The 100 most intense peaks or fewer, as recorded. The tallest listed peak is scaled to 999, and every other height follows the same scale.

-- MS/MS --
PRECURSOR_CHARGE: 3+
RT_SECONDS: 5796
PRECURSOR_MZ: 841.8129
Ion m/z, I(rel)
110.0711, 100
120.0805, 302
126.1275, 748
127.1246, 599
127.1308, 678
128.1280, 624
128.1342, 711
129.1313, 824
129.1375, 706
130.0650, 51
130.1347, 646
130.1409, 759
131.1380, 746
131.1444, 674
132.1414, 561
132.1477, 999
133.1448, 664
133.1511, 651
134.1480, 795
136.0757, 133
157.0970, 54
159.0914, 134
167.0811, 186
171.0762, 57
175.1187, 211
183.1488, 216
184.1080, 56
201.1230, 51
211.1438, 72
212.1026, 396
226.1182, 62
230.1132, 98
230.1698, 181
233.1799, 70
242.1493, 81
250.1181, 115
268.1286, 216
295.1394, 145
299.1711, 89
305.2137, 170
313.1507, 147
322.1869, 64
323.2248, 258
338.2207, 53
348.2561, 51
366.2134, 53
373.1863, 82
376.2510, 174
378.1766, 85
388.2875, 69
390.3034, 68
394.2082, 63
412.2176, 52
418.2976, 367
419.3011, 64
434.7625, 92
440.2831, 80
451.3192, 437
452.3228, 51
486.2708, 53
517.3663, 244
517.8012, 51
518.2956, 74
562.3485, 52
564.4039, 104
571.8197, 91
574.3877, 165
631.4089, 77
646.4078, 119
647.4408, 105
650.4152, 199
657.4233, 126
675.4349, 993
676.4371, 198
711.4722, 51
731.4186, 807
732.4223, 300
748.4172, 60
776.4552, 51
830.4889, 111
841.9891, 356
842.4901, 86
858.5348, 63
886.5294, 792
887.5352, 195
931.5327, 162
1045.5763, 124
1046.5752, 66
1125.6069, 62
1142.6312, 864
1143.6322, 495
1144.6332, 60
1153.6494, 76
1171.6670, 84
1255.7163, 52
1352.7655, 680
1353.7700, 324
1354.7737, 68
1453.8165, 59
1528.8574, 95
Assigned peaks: [(120.0805, "immonium F"), (126.1275, "reporter"), (127.1246, "reporter"), (127.1308, "reporter"), (128.1280, "reporter"), (128.1342, "reporter"), (129.1313, "reporter"), (129.1375, "reporter"), (130.1347, "reporter"), (130.1409, "reporter"), (131.1380, "reporter"), (131.1444, "reporter"), (132.1414, "reporter"), (132.1477, "reporter"), (133.1448, "reporter"), (133.1511, "reporter"), (134.1480, "reporter"), (157.0970, "internal VG"), (175.1187, "y1"), (183.1488, "internal PL-28"), (184.1080, "internal PN-28"), (201.1230, "internal TV"), (211.1438, "internal PL"), (212.1026, "internal PN"), (226.1182, "internal PQ"), (295.1394, "internal TPN-18"), (305.2137, "tag ion"), (313.1507, "internal TPN"), (366.2134, "y6(2+)"), (373.1863, "internal PQF"), (390.3034, "a1"), (412.2176, "internal PNTV"), (418.2976, "b1"), (419.3011, "b1 isotope"), (486.2708, "internal PQFI"), (517.3663, "b2"), (571.8197, "y10(2+)"), (574.3877, "b3"), (647.4408, "a4"), (657.4233, "b4-18"), (675.4349, "b4"), (676.4371, "b4 isotope"), (731.4186, "y6"), (732.4223, "y6 isotope"), (830.4889, "y7"), (858.5348, "a6"), (886.5294, "b6"), (887.5352, "b6 isotope"), (931.5327, "y8"), (1045.5763, "y9"), (1046.5752, "y9 isotope"), (1125.6069, "y10-17"), (1142.6312, "y10"), (1143.6322, "y10 isotope"), (1144.6332, "y10 2nd isotope"), (1153.6494, "b9-18"), (1171.6670, "b9"), (1255.7163, "y11"), (1352.7655, "y12"), (1353.7700, "y12 isotope"), (1354.7737, "y12 2nd isotope"), (1453.8165, "y13")]
Proposed peptide: [TMTpro]-LVGTPNPSTPLPNTVPQFIAR
Confidence in the match: 0.99
Close rivals: none close
Modified residues: a TMTpro tag on the N-terminus; Elemental formula: C109[13C]7H188N28[15N]2O32; Calculated monoisotopic mass: 2522.4181 Da; Error: -0.5 ppm; Matched intensity: 83%; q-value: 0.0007; Taxon: Homo sapiens; Neutral mass: 2522.417 Da

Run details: Source organism: Homo sapiens. The proteins had been digested by trypsin. Measured on Orbitrap Exploris 480 (HCD).